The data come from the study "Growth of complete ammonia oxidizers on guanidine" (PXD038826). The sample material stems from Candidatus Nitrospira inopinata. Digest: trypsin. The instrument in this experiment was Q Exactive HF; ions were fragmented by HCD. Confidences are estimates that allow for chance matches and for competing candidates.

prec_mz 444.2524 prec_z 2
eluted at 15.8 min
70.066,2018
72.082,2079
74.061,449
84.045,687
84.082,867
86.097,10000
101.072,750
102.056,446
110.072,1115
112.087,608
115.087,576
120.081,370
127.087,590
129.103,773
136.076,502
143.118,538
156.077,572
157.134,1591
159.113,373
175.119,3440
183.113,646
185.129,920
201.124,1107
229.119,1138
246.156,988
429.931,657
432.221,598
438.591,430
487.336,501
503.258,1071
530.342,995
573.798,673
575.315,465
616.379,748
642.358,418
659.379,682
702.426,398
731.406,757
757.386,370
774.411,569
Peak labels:
* 175.119 = y1
* 246.156 = y2
* 575.315 = y5
* 774.411 = y7
* 185.129 = b2
* 757.386 = y7-NH3
* 157.134 = a2
* 74.061 = Imm-T
* 84.045 = Imm-Q-NH3
* 86.097 = Imm-L/I
* 101.072 = Imm-Q
* 112.087 = Imm-R-NH3
Leading candidate: LAQLTDAR [confident, 99%]
Monoisotopic mass: 886.4872 Da
Observed mass: 886.490 Da
Order taken from the database: L4-D6